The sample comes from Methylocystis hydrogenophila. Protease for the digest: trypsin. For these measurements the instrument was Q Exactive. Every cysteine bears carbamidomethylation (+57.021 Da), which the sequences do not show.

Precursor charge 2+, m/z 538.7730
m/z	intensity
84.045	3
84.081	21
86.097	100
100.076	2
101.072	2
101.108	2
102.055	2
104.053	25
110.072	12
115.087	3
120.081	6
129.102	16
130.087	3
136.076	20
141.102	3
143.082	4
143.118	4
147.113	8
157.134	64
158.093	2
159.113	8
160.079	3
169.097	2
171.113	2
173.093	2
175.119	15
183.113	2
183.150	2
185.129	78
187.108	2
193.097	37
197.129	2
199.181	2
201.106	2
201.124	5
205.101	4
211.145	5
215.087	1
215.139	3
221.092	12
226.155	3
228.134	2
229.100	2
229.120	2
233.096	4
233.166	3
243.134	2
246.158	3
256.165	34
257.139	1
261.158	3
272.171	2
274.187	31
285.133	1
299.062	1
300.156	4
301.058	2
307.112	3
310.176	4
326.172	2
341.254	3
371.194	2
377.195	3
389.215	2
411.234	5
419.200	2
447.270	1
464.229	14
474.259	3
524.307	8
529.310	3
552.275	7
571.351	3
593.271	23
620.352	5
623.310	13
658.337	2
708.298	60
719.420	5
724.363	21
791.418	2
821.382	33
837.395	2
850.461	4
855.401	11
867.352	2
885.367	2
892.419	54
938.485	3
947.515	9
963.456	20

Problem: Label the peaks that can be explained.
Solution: 84.05 -> E-H2O immonium, 86.10 -> L/I immonium, 102.06 -> E immonium, 104.05 -> M immonium, 115.09 -> internal AA-CO, 143.08 -> internal AA, 157.13 -> a2+, 158.09 -> y1-NH3+, 175.12 -> y1+, 185.13 -> b2+, 201.12 -> internal LD-CO, 229.12 -> internal LD, 246.16 -> y2+, 256.17 -> b3+, 300.16 -> internal ALD, 371.19 -> internal AALD, 377.20 -> y3+, 464.23 -> y4+, 593.27 -> y5+, 708.30 -> y6+, 821.38 -> y7+, 892.42 -> y8+, 963.46 -> y9+

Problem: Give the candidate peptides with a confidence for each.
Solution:
1) LAALDESMAR: 0.99
Likely also present: GYMTAYDVR (2+, m/z 538.25): 221.09 -> b2+, 274.19 -> y2+, 389.22 -> y3+, 552.28 -> y4+, 623.31 -> y5+, 724.36 -> y6+, 855.40 -> y7+